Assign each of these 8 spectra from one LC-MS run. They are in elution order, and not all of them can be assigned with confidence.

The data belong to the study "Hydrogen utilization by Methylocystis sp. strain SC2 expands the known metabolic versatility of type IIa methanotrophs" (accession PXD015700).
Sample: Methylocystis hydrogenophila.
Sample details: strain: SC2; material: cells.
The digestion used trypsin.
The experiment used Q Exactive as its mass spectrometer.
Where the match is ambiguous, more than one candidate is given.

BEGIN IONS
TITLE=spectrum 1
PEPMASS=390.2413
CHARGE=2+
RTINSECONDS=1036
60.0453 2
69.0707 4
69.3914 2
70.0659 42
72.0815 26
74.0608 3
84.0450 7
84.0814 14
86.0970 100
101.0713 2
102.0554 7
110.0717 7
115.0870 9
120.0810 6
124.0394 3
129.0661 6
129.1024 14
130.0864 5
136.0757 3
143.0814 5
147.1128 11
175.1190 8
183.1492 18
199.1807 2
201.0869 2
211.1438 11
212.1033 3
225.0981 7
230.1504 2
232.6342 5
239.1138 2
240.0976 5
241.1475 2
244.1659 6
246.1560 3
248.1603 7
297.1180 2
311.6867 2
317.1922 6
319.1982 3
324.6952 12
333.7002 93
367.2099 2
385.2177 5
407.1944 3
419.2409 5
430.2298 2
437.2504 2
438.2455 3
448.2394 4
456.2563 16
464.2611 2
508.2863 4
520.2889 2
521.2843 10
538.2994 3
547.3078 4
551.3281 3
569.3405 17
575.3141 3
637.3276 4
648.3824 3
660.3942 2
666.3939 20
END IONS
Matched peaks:
86.10,imm. L/I
333.70,y6^2
70.07,imm. P
666.39,y6
183.15,a2
569.34,y5
456.26,y4
84.08,imm. K-NH3
129.10,y1-H2O
324.70,y6-H2O^2
147.11,y1
211.14,b2
110.07,imm. H
248.16,y2
317.19,b6^2
385.22,y3
419.24,int(PLAH)
130.09,y1-NH3
74.06,imm. T
551.33,y5-H2O
438.25,y4-H2O
648.38,y6-H2O
239.11,int(HT)
520.29,int(PLAHT)
367.21,y3-H2O
230.15,y2-H2O
Possible identities:
  IPLAHTK (prob. 98%)
Mods: none
Neutral mass: 778.468 Da

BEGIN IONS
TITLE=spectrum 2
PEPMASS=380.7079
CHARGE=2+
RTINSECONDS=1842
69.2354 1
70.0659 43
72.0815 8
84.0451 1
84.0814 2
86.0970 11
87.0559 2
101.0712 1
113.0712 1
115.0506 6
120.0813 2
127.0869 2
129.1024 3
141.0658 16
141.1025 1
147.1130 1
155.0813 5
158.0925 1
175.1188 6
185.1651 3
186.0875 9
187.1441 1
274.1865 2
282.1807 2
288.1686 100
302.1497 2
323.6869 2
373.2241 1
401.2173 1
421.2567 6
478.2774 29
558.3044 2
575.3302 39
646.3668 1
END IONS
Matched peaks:
288.17,y5^2
70.07,imm. P
575.33,y5
478.28,y4
186.09,b3
72.08,imm. V
175.12,y1
115.05,b2
421.26,y3
155.08,int(PG)
120.08,imm. F
302.15,int(PGF)
87.06,a2
558.30,y5-NH3
323.69,y6^2
274.19,y2
127.09,int(PG-CO)
158.09,a3
646.37,y6
401.22,int(PGFV)
Possible identities:
  GGAPGFVR (prob. 75%)
  another sequence or form (prob. 25%)
Neutral mass: 759.401 Da

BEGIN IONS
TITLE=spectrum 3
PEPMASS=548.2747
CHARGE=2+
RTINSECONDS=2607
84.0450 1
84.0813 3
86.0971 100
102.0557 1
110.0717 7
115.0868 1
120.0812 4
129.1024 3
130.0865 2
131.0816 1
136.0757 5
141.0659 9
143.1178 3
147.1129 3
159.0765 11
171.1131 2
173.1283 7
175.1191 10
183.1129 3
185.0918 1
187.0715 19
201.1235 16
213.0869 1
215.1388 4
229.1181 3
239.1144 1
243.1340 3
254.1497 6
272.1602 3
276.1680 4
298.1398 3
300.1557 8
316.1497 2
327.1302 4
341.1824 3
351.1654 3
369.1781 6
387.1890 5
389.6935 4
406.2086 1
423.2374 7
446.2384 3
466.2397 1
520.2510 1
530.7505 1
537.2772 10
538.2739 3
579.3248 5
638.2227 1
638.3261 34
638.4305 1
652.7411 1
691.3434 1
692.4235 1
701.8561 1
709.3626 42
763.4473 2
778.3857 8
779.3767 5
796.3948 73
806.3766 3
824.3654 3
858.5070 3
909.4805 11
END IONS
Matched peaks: -
Possible identities: no confident match
Neutral mass: 1094.535 Da

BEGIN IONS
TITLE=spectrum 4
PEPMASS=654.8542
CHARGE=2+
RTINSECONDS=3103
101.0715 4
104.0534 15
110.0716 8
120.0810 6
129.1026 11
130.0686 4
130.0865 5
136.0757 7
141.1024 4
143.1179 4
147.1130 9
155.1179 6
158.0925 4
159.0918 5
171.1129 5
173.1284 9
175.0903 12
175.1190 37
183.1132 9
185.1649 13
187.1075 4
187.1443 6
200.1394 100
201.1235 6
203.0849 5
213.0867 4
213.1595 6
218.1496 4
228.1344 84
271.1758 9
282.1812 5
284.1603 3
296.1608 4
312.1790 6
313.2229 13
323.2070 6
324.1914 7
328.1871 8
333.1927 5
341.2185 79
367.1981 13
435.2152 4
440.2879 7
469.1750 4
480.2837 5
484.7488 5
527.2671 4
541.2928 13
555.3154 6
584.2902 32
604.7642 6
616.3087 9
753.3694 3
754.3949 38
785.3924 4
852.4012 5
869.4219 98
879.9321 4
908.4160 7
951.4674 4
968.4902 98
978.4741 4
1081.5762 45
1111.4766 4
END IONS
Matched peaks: -
Possible identities: unidentified
Neutral mass: 1307.694 Da

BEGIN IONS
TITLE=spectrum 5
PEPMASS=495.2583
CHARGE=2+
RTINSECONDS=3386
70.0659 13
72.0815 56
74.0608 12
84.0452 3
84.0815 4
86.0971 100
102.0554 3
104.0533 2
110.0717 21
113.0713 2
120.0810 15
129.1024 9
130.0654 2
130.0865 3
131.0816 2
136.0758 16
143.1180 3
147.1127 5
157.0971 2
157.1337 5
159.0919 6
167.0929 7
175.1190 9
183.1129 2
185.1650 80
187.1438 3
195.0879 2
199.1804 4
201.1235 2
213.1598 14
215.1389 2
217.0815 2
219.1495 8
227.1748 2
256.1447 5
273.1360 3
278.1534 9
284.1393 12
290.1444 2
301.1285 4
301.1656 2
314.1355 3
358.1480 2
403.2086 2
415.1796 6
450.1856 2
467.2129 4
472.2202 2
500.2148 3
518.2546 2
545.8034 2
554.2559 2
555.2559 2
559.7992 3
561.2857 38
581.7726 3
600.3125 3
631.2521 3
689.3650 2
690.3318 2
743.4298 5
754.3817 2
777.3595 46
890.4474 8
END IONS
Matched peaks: -
Possible identities: no reliable match
Neutral mass: 988.502 Da

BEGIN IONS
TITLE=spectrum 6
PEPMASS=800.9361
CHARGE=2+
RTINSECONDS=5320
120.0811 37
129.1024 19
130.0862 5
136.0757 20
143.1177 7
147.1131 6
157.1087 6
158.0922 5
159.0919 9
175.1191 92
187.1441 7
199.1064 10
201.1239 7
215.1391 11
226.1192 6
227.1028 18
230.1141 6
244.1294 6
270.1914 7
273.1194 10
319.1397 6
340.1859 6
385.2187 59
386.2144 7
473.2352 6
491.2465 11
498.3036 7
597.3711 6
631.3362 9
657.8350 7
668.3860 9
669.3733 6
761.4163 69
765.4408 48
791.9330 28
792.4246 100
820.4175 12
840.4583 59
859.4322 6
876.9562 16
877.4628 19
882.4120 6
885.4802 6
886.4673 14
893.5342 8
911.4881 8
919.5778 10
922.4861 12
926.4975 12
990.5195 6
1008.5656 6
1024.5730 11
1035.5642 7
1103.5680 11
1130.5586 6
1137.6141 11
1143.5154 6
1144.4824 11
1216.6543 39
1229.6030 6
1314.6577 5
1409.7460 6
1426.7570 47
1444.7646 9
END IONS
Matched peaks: -
Possible identities: no confident match
Neutral mass: 1599.858 Da

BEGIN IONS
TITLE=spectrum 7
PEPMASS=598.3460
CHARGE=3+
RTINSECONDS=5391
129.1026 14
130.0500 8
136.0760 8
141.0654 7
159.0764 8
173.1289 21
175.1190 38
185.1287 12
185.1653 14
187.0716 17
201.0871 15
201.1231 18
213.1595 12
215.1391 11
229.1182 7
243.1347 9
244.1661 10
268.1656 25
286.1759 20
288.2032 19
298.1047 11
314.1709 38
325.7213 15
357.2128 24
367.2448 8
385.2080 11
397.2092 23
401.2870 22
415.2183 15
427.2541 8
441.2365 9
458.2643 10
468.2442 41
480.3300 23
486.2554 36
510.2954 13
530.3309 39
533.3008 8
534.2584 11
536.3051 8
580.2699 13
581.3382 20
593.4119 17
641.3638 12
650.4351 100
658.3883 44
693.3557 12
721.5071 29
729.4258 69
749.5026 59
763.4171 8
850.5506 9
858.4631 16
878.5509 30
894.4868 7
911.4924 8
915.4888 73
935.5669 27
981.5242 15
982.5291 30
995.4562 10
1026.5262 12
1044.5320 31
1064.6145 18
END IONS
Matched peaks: -
Possible identities: unassigned
Neutral mass: 1792.016 Da

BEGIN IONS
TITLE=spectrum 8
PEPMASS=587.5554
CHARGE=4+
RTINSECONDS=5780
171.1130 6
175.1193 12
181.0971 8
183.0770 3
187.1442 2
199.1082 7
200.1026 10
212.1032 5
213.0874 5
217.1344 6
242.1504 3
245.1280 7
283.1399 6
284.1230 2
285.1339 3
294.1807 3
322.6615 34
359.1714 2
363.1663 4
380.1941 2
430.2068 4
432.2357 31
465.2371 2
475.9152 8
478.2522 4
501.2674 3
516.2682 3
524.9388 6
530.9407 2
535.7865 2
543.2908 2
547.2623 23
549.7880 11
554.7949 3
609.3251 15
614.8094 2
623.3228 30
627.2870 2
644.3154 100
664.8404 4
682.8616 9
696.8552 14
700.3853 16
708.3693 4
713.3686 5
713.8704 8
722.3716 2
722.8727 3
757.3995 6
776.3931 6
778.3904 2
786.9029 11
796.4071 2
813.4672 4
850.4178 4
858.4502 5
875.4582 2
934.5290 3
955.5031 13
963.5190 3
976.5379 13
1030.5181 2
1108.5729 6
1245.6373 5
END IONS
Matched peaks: -
Possible identities: unassigned
Neutral mass: 2346.192 Da